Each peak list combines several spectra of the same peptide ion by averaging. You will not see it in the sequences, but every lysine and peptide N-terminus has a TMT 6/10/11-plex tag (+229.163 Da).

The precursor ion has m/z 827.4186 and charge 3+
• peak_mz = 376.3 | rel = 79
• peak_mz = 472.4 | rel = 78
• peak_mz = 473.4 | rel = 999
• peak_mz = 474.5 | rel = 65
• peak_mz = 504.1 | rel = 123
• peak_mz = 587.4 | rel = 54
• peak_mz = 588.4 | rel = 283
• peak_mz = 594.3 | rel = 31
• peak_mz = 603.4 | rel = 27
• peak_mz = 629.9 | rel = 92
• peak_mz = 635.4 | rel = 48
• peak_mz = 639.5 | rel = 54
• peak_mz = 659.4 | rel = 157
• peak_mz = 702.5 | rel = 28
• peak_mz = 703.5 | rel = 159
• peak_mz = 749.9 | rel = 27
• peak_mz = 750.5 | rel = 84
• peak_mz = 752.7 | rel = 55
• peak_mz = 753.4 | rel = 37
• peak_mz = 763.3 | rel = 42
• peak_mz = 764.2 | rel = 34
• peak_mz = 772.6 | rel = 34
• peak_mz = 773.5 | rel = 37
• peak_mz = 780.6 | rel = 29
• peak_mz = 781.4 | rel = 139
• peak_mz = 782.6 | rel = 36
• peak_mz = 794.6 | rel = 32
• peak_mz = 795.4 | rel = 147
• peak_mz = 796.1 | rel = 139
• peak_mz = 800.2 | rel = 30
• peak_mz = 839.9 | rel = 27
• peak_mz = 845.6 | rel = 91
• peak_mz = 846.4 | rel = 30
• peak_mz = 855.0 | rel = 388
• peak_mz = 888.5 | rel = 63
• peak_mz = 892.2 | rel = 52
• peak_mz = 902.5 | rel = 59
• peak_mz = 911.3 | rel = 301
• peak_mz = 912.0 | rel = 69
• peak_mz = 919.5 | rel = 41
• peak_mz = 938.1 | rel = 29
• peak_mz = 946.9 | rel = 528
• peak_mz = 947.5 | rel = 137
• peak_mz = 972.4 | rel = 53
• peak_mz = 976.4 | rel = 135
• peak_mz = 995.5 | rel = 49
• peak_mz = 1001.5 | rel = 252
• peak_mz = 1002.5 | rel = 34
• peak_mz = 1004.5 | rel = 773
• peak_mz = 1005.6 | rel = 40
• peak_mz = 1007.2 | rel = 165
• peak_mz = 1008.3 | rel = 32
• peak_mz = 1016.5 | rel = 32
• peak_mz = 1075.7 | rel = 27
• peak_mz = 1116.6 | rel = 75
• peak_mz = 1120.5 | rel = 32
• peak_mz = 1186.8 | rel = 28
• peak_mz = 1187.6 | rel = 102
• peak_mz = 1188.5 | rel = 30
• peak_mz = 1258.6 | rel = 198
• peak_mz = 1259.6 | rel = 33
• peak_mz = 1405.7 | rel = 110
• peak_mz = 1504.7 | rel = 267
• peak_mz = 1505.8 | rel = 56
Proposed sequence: TENQDAIDAAM(+15.99)VGM(+15.99)LADPK (99%)
Chemical formula: C98[13C]8H176N24[15N]2O37S2
Calculated monoisotopic mass: 2479.2340 Da
Explained intensity: 73%
Bond coverage: 13 of 18
Order taken from the database: T1-A6
Ions assigned: y1+ at 376.3, y2+ at 473.4, y2+ isotope at 474.5, y3+ at 588.4, b9++ at 594.3, b10++ at 629.9, y4+ at 659.4, b11++ at 703.5, b13++ at 781.4, b14++ at 855.0, b6+ at 888.5, b15++ at 911.3, y6+ at 919.5, b16-H2O++ at 938.1, b16++ at 946.9, y7+ at 976.4, b17-H2O++ at 995.5, b7+ at 1001.5, b7+ isotope at 1002.5, b17++ at 1004.5, b8+ at 1116.6, b9+ at 1187.6, b9+ isotope at 1188.5, b10+ at 1258.6, b10+ isotope at 1259.6, b11+ at 1405.7, b12+ at 1504.7, b12+ isotope at 1505.8

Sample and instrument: Species of origin: Zea mays. The fragments were produced by CID. Low-resolution MS/MS; allow 0.5 m/z on fragment masses.